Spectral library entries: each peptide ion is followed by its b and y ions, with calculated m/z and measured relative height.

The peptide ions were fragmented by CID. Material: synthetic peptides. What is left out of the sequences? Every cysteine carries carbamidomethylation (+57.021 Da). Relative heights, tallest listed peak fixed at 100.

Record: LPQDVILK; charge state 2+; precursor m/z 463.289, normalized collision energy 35
211.144 3 b(2)
260.197 2 y(2)
358.221 4 y(6)²⁺
406.747 100 y(7)²⁺
454.230 10 b(4)
472.349 2 y(4)
553.298 1 b(5)
587.376 4 y(5)
666.382 2 b(6)
715.435 13 y(6)
779.466 2 b(7)
812.488 7 y(7)

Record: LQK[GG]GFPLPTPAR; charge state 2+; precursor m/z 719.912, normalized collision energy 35
242.150 5 b(2)
246.156 1 y(2)
343.209 16 y(3)
444.257 3 y(4)
449.761 2 y(8)²⁺
478.272 2 y(9)²⁺
484.288 26 b(3)
498.287 3 b(8)²⁺
541.309 69 y(5)
548.811 2 b(9)²⁺
597.338 2 b(10)²⁺
599.341 47 y(10)²⁺
632.856 4 b(11)²⁺
654.393 17 y(6)
663.370 12 y(11)²⁺
688.378 47 b(5)
751.446 100 y(7)
785.430 5 b(6)
898.515 51 y(8)
955.536 45 y(9)
995.567 3 b(8)
1096.615 13 b(9)
1197.674 17 y(10)
1264.705 3 b(11)

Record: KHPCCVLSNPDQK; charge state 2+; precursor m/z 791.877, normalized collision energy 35
266.161 9 b(2)
275.171 10 y(2)
487.251 13 y(4)
601.294 5 y(5)
610.774 1 y(10)²⁺
659.300 13 y(11)²⁺
683.275 3 b(5)
688.326 9 y(6)
718.824 66 b(12)²⁺
727.829 92 y(12)²⁺
782.344 27 b(6)
801.410 3 y(7)
895.428 7 b(7)
900.479 2 y(8)
982.460 5 b(8)
1060.509 4 y(9)
1096.503 18 b(9)
1220.540 10 y(10)
1308.582 38 b(11)
1317.593 100 y(11)
1436.641 2 b(12)
1454.651 1 y(12)

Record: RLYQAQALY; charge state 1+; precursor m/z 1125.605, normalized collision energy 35
433.256 9 b(3)
494.261 1 y(4)
561.314 15 b(4)
632.352 27 b(5)
760.410 30 b(6)
831.447 44 b(7)
856.420 2 y(7)
944.531 100 b(8)
969.504 1 y(8)

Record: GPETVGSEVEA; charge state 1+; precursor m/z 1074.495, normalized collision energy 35
385.172 3 b(4)
484.240 12 b(5)
541.262 4 b(6)
591.262 6 y(6)
628.294 4 b(7)
690.330 14 y(7)
757.336 34 b(8)
791.378 16 y(8)
856.405 92 b(9)
985.447 100 b(10)
1017.474 3 y(10)

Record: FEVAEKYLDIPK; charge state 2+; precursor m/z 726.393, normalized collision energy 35
244.166 37 y(2)
277.118 26 b(2)
357.250 48 y(3)
374.716 2 y(6)²⁺
376.187 12 b(3)
438.763 2 y(7)²⁺
447.224 5 b(4)
472.277 9 y(4)
490.758 1 b(8)²⁺
503.284 4 y(8)²⁺
538.803 13 y(9)²⁺
548.271 7 b(9)²⁺
576.266 14 b(5)
585.361 14 y(5)
588.337 78 y(10)²⁺
604.814 4 b(10)²⁺
652.858 13 y(11)²⁺
653.340 14 b(11)²⁺
704.361 19 b(6)
748.424 37 y(6)
867.425 14 b(7)
876.519 43 y(7)
980.509 17 b(8)
1005.562 33 y(8)
1076.599 43 y(9)
1095.536 100 b(9)
1175.667 20 y(10)
1208.620 79 b(10)
1304.710 4 y(11)
1305.672 4 b(11)

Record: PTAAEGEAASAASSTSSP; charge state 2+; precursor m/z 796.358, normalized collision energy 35
341.182 4 b(4)
470.225 23 b(5)
478.214 12 y(5)
527.246 4 b(6)
565.246 50 y(6)
636.284 58 y(7)
656.289 31 b(7)
707.321 85 y(8)
727.326 73 b(8)
865.390 23 y(10)
885.395 69 b(10)
936.427 19 y(11)
956.432 73 b(11)
1027.469 100 b(12)
1114.501 31 b(13)
1122.491 12 y(13)
1201.533 8 b(14)
1251.534 8 y(14)
1302.581 8 b(15)
1389.613 27 b(16)
1476.645 35 b(17)

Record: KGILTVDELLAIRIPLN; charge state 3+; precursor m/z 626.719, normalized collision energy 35
343.198 30 y(3)
398.756 2 y(7)²⁺
455.298 2 y(8)²⁺
456.282 11 y(4)
485.284 2 b(9)²⁺
541.826 14 b(10)²⁺
577.345 14 b(11)²⁺
612.408 9 b(6)
711.938 21 b(13)²⁺
725.467 16 y(6)
768.480 100 b(14)²⁺
796.504 13 y(7)
817.006 4 b(15)²⁺
856.477 2 b(8)
873.548 41 b(16)²⁺
909.588 2 y(8)
969.562 7 b(9)
1082.646 1 b(10)
1153.683 2 b(11)

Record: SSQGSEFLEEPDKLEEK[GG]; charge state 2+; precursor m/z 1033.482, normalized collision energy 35
390.198 6 y(2)
519.241 4 y(3)
576.226 2 b(6)
632.325 6 y(4)
723.294 3 b(7)
760.420 18 y(5)
774.365 3 b(14)²⁺
810.394 1 y(12)²⁺
836.378 6 b(8)
853.910 3 y(13)²⁺
875.447 3 y(6)
882.420 11 y(14)²⁺
903.407 3 b(16)²⁺
946.450 3 y(15)²⁺
965.421 9 b(9)
972.500 100 y(7)
989.966 3 y(16)²⁺
1094.464 17 b(10)
1101.542 33 y(8)
1230.585 35 y(9)
1306.543 4 b(12)
1343.669 27 y(10)
1434.638 3 b(13)
1490.737 21 y(11)
1547.722 15 b(14)
1619.780 5 y(12)
1676.765 28 b(15)
1706.812 3 y(13)
1763.833 4 y(14)
1805.808 30 b(16)

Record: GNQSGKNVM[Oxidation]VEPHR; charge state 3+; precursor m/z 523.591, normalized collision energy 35
175.119 7 y(1)
205.119 7 y(3)²⁺
269.640 1 y(4)²⁺
300.130 1 b(3)
312.178 6 y(2)
319.174 6 y(5)²⁺
387.162 5 b(4)
392.692 23 y(6)²⁺
393.199 12 b(8)²⁺
409.231 100 y(3)
442.226 20 y(7)²⁺
444.184 3 b(5)
466.716 19 b(9)²⁺
499.248 64 y(8)²⁺
516.251 5 b(10)²⁺
538.273 31 y(4)
563.295 7 y(9)²⁺
572.279 36 b(6)
580.772 14 b(11)²⁺
591.806 4 y(10)²⁺
629.298 4 b(12)²⁺
635.322 11 y(11)²⁺
637.342 45 y(5)
686.322 9 b(7)
697.828 6 b(13)²⁺
699.351 3 y(12)²⁺
784.377 20 y(6)
785.390 17 b(8)
883.445 2 y(7)
932.425 3 b(9)
997.488 2 y(8)
1160.536 2 b(11)

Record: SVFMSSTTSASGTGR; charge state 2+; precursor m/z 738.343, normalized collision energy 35
232.140 4 y(2)
333.188 6 y(3)
334.176 22 b(3)
368.683 3 y(8)²⁺
390.210 40 y(4)
419.207 4 y(9)²⁺
462.723 6 y(10)²⁺
465.217 13 b(4)
477.242 60 y(5)
506.239 3 y(11)²⁺
548.279 43 y(6)
552.249 17 b(5)
635.311 42 y(7)
639.281 15 b(6)
645.293 100 y(13)²⁺
694.827 68 y(14)²⁺
837.406 40 y(9)
841.376 14 b(8)
924.438 38 y(10)
928.408 9 b(9)
999.445 9 b(10)
1011.470 56 y(11)
1086.477 23 b(11)
1142.511 19 y(12)
1143.499 7 b(12)
1244.546 13 b(13)
1289.579 9 y(13)
1301.568 9 b(14)

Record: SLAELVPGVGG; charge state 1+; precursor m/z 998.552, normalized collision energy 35
386.203 47 y(5)
485.272 4 y(6)
514.287 4 b(5)
613.356 25 b(6)
710.408 1 b(7)
767.430 9 b(8)
866.498 100 b(9)
923.520 10 b(10)

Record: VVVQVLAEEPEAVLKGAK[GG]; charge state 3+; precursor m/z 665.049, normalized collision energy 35
199.144 7 b(2)
259.158 2 y(4)²⁺
261.156 11 y(1)
298.213 9 b(3)
315.700 2 y(5)²⁺
332.193 2 y(2)
365.235 2 y(6)²⁺
389.214 11 y(3)
400.753 2 y(7)²⁺
426.271 14 b(4)
513.801 40 y(9)²⁺
517.309 16 y(4)
525.340 25 b(5)
578.322 11 y(10)²⁺
630.393 24 y(5)
638.424 25 b(6)
642.843 39 y(11)²⁺
678.362 30 y(12)²⁺
709.461 20 b(7)
729.462 10 y(6)
734.904 73 y(13)²⁺
784.438 43 y(14)²⁺
800.499 9 y(7)
802.967 6 b(15)²⁺
831.477 8 b(16)²⁺
838.503 12 b(8)
848.467 46 y(15)²⁺
866.996 10 b(17)²⁺
898.002 100 y(16)²⁺
929.541 2 y(8)
947.536 13 y(17)²⁺
967.546 11 b(9)
1026.594 11 y(9)
1155.637 1 y(10)
1264.678 1 b(12)

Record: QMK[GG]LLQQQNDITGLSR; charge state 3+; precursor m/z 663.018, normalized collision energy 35
260.106 2 b(2)
262.151 23 y(2)
267.156 1 y(5)²⁺
323.698 1 y(6)²⁺
375.235 6 y(3)
381.211 1 y(7)²⁺
428.739 4 b(6)²⁺
432.257 43 y(4)
438.233 3 y(8)²⁺
492.768 8 b(7)²⁺
502.244 20 b(3)
533.304 100 y(5)
556.798 10 b(8)²⁺
566.291 51 y(10)²⁺
613.819 10 b(9)²⁺
615.328 6 b(4)
630.321 44 y(11)²⁺
646.388 41 y(6)
671.333 4 b(10)²⁺
686.863 22 y(12)²⁺
727.875 8 b(11)²⁺
728.412 15 b(5)
743.405 21 y(13)²⁺
761.415 42 y(7)
778.398 7 b(12)²⁺
806.909 4 b(13)²⁺
856.471 13 b(6)
863.451 8 b(14)²⁺
864.474 17 y(14)²⁺
875.458 46 y(8)
906.967 4 b(15)²⁺
929.994 4 y(15)²⁺
984.530 4 b(7)
1003.517 16 y(9)
1131.575 8 y(10)